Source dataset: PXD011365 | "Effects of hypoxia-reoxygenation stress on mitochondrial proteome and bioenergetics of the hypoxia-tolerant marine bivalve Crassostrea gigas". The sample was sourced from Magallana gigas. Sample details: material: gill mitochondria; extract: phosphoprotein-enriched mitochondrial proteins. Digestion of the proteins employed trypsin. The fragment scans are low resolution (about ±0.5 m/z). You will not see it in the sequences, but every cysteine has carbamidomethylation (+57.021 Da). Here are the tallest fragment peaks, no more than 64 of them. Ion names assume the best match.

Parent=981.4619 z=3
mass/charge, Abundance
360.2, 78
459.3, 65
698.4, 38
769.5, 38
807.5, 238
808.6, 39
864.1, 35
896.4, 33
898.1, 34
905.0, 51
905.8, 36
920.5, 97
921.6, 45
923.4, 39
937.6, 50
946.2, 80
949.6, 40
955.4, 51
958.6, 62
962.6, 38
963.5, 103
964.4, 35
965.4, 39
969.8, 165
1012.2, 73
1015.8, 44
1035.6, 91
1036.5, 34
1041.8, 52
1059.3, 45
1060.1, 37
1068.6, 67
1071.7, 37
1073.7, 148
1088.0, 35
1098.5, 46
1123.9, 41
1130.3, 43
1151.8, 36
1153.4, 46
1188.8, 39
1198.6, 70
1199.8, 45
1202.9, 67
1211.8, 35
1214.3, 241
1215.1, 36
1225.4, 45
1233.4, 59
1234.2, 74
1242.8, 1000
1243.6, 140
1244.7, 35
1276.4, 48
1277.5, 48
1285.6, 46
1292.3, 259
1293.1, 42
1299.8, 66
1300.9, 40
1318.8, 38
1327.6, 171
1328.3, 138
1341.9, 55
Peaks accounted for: 807.5 [y7] | 920.5 [y8 +I] | 1035.6 [y9 +D] | 1198.6 [y10 +Y] | 1299.8 [y11 +T] | 1073.7 [y18(2+)] | 1130.3 [y19(2+) +I] | 1214.3 [y21(2+) +PA] | 1242.8 [y22(2+) +G] | 1292.3 [y23(2+) +V] | 1327.6 [y24(2+) +A] | 360.2 [b3 +CQA] | 459.3 [b4 +V] | 1012.2 [b18(2+)] | 1068.6 [b19(2+) +I] | 1341.9 [b24(2+)] | 946.2 [b17-NH3(2+)] | 808.6 [y7 isotope] | 921.6 [y8 isotope] | 1036.5 [y9 isotope] | 1199.8 [y10 isotope] | 1300.9 [y11 isotope]
Possible sequences:
1. CQAVGPAIDEKEDTETYDIGQTFINK | 99%
Monoisotopic mass: 2941.3651 Da | Mass error: -0.4 ppm | Bond coverage: 12 of 25 | Residues the ladder does not order: C1-Q2, P6-A7, D9-E15, G20-I24, N25-K26